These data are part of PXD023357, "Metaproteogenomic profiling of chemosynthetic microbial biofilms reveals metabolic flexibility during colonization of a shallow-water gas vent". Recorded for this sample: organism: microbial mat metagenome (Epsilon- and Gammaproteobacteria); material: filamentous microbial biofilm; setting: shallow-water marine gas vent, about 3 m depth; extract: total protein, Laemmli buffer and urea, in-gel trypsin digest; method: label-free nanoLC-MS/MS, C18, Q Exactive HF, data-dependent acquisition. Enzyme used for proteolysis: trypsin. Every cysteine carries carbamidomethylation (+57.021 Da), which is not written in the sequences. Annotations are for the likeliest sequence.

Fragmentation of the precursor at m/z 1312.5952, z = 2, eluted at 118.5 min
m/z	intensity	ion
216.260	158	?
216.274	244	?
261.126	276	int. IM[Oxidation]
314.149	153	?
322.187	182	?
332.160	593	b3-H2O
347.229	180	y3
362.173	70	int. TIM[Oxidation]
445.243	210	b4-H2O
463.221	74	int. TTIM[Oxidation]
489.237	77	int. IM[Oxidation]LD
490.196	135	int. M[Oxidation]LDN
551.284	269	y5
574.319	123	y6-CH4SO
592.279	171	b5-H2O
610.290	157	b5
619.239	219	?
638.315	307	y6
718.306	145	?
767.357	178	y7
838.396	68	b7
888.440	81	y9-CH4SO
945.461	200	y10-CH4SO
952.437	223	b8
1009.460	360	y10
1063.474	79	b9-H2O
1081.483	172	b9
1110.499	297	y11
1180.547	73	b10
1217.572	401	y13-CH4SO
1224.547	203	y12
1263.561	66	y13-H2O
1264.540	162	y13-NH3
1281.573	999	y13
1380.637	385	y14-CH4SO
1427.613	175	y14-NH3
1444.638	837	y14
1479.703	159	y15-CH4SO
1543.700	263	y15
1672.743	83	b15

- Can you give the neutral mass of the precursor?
  (m/z − 1.00728) × 2 = 2623.176 Da.

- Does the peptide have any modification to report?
  Modified: yes (oxidation on M5 and oxidation on M21).

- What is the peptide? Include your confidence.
  FTTIM[Oxidation]LDNEVYGNTGGQESGM[Oxidation]SIK
P(correct): 0.99
Not ruled out: n/a

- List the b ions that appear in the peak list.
  b5, b7, b8, b9, b10 and b15.